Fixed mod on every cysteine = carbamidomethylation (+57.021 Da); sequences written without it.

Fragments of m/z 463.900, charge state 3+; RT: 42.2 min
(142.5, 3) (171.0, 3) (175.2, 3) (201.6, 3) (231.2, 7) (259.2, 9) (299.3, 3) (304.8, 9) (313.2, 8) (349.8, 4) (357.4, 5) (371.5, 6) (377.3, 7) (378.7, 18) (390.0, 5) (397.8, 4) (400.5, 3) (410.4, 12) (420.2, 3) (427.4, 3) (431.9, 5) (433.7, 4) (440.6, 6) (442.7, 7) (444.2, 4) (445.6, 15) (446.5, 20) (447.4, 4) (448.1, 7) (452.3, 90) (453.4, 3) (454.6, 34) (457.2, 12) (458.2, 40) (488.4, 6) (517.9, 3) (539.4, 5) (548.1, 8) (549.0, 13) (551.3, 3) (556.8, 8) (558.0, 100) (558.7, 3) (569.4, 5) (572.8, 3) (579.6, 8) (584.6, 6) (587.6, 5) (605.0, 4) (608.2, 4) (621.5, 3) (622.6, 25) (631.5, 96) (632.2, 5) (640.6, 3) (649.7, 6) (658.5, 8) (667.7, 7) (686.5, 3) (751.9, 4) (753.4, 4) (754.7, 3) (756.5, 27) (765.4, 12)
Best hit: KFPDHGETLSMK
Match confidence: 98%
Monoisotopic mass: 1388.6758 Da; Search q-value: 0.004; Protein: N-terminal acetyltransferase A complex auxiliary subunit NAA15 (NAA15, Q8VZM1); Species: Arabidopsis thaliana; Neutral mass: 1388.678 Da
Interpreted peaks: {"y10++": 558.0, "y11++": 631.5, "prec-H2O+++": 458.2, "b11++ or y11-H2O++": 622.6, "b8++": 457.2, "y7": 765.4, "b2-NH3": 259.2, "b10++": 556.8, "b5++": 313.2}

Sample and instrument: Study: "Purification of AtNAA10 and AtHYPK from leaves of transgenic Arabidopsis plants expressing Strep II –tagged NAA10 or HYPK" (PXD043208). Sampled organism(s): Arabidopsis thaliana. Sample details: material: leaf; time: 6 weeks after germination; medium: soil, short-day; extract: Strep-Tactin XT affinity pull-down eluate. Proteins were cut into peptides with trypsin. Fragmentation: CID; instrument: Q Exactive HF. The fragment scans are low resolution (about ±0.5 m/z).